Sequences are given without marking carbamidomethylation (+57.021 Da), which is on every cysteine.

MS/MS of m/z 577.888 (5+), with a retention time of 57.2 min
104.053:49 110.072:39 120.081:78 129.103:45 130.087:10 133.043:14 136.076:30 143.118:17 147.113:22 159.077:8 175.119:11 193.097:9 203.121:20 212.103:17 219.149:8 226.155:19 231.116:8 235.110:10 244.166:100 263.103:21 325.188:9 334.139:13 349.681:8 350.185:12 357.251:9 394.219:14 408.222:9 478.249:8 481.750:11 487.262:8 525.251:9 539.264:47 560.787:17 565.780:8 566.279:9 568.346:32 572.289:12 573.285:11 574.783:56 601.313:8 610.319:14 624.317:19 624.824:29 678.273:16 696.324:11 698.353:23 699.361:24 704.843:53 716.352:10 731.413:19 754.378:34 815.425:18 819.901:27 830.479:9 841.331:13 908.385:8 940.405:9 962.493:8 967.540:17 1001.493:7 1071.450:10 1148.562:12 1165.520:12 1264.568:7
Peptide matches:
  DGKKESAVFDAVMVCSGHHVYPNLPK, 99%
Modifications: only the fixed ones; Chemical formula: C127H197N35O38S2; Calculated monoisotopic mass: 2884.4000 Da; Source protein: Flavin-containing monooxygenase 3 (FMO3, P31513); Protein's organism: Homo sapiens
Fragment annotation:
m/z 147.11: y1
m/z 244.17: y2
m/z 357.25: y3
m/z 568.35: y5
m/z 731.41: y6
m/z 830.48: y7
m/z 967.54: y8
m/z 624.82: y11++
m/z 704.84: y12++
m/z 754.38: y13++
m/z 819.90: y14++
m/z 716.35: b7
m/z 815.43: b8
m/z 408.22: b8++
m/z 962.49: b9
m/z 481.75: b9++
m/z 539.26: b10++
m/z 1148.56: b11
m/z 574.78: b11++
m/z 624.32: b12++
m/z 129.10: y1-H2O
m/z 130.09: y1-NH3
m/z 226.16: y2-H2O
m/z 696.32: y12-NH3++
m/z 698.35: b7-H2O
m/z 349.68: b7-H2O++
m/z 565.78: b11-H2O++
m/z 159.08: int. SA
m/z 203.12: int. VM-CO
m/z 212.10: int. PN
m/z 231.12: int. VM
m/z 235.11: int. FD-CO
m/z 263.10: int. FD
m/z 325.19: int. PNL
m/z 334.14: int. FDA
m/z 104.05: immonium M
m/z 110.07: immonium H
m/z 120.08: immonium F
m/z 133.04: immonium C(cam)
m/z 136.08: immonium Y
m/z 566.28: b11-H2O++ 13C

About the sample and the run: The sample under study is from Homo sapiens. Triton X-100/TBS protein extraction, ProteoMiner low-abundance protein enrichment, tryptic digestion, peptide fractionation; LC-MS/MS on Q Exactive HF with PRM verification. Conditions of this sample: material: liver tissue; method: LC-MS/MS, Q Exactive HF. Proteolysis was carried out with trypsin. Fragmented by HCD.